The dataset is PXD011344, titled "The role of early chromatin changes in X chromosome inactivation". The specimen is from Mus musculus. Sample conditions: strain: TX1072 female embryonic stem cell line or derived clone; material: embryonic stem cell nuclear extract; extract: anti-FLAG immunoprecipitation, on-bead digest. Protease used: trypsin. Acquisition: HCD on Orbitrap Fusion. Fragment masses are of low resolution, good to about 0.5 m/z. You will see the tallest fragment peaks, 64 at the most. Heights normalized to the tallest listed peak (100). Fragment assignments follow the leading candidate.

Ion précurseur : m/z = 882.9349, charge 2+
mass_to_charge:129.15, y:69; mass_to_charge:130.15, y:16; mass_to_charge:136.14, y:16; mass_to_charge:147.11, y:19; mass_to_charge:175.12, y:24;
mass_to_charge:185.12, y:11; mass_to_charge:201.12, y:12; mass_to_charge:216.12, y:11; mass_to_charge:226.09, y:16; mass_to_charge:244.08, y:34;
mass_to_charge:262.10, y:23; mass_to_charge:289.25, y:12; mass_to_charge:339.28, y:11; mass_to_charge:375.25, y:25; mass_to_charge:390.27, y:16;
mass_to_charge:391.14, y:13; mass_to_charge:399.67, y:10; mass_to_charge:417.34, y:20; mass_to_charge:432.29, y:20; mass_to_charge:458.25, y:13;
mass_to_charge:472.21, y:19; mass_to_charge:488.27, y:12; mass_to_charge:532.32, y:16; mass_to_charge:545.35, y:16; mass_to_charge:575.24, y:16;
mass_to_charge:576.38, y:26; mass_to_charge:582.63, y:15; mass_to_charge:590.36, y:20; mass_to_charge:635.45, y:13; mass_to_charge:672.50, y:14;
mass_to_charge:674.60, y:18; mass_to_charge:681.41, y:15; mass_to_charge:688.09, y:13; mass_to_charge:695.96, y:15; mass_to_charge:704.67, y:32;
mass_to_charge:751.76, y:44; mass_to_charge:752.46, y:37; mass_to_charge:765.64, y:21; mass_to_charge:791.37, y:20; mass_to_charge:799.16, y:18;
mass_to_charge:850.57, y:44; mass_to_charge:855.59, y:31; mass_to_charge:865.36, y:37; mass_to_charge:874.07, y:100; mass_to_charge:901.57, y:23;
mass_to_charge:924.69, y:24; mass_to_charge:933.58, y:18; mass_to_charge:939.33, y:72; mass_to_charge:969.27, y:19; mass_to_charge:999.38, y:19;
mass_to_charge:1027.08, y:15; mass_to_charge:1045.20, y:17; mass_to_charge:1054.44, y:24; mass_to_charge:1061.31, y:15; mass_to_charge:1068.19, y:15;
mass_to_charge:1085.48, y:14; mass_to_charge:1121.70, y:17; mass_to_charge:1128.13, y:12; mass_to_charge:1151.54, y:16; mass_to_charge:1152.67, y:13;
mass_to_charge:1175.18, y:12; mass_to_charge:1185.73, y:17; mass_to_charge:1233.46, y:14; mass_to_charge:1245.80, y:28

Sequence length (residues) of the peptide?
14 residues long.

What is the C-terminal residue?
Lysine [K].

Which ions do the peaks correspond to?
- y_1 +K, 147.11
- y_2 +D, 262.10
- y_3 +L, 375.25
- y_4 +I, 488.27
- y_5 +S, 575.24
- y_7 +YY, 901.57
- y_10 +SEK, 1245.80
- y_11++ +E, 688.09
- y_12++ +K, 751.76
- y_1-H2O, 129.15
- b_5-NH3, 590.36
- precursor-H2O++, 874.07
- imm. Y, 136.14

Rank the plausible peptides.
FDKESEKYYSILDK
ID confidence: 0.99